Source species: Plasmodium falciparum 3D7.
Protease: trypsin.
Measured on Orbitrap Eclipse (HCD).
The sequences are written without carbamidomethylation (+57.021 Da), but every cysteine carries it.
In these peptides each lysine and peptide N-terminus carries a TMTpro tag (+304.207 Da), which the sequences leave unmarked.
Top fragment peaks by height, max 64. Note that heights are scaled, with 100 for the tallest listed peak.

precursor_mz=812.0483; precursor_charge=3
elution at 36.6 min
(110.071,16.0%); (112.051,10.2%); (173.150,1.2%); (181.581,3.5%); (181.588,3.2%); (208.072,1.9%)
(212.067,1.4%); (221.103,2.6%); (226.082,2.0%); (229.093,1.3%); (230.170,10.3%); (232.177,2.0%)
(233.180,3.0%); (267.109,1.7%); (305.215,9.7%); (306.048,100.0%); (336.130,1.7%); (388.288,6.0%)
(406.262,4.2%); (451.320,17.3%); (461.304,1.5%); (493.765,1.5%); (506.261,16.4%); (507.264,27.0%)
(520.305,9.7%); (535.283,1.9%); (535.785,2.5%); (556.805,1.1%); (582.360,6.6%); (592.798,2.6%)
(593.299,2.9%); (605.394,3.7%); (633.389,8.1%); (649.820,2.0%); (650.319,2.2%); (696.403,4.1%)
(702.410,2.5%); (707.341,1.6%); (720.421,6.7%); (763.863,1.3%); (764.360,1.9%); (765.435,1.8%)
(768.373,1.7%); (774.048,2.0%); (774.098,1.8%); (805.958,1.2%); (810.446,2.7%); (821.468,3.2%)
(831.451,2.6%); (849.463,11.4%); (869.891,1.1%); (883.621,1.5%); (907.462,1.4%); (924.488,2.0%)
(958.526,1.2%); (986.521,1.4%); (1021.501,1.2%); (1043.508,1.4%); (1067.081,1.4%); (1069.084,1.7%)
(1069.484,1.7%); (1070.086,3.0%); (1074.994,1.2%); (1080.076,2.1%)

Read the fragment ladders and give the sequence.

Taking the precursor at m/z 812.0483 with its charge of 3+, we get a neutral mass of 2433.123 Da.

Take water plus a proton (19.018) as the start and read the y series from the C-terminus:
y1 451.320: +432.302 = K(+304.21)
y2 582.360: +131.040 = M
y3 696.403: +114.043 = N
y4 810.446: +114.043 = N
y5 924.488: +114.042 = N
Last y -> MH+ (whole peptide): 1509.64 = a gap of unknown composition

b-ion series, N-terminus onward, starting at 1.007 (a proton):
b1 406.262: +405.255 = T with the terminal +304.21
b2 520.305: +114.043 = N
b3 633.389: +113.084 = L/I
b4 720.421: +87.032 = S
b5 849.463: +129.042 = E
b6 986.521: +137.058 = H

The complement of y 924.488 lies 524.13 from b 986.521: a gap of unknown composition

Combined: TNLSEH(524.13 Da)NNNMK. These steps give only the mass of each gap. L = Leu or Ile.

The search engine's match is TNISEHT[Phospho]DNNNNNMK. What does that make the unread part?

The gap of 524.13 is T[Phospho]DNN, calculated 524.127.
Whole peptide: calculated 2433.124 Da, measured 2433.123.

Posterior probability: 99%
Interpreted peaks: {"451.320": "y1", "110.071": "imm(H)", "849.463": "b5", "305.215": "intact tag", "520.305": "b2", "633.389": "b3", "720.421": "b4", "582.360": "y2", "406.262": "b1", "696.403": "y3", "605.394": "a3", "821.468": "a5", "593.299": "b8-H3PO4²⁺ isotope", "810.446": "y4", "592.798": "b8-H3PO4²⁺", "831.451": "b5-H2O", "702.410": "b4-H2O", "650.319": "b9-H3PO4²⁺ isotope", "924.488": "y5", "649.820": "b9-H3PO4²⁺", "535.283": "b7-H3PO4²⁺", "764.360": "b11-H3PO4²⁺ isotope", "493.765": "b6²⁺", "907.462": "y5-NH3", "986.521": "b6", "763.863": "b11-H3PO4²⁺", "1021.501": "y6-NH3", "958.526": "a6"}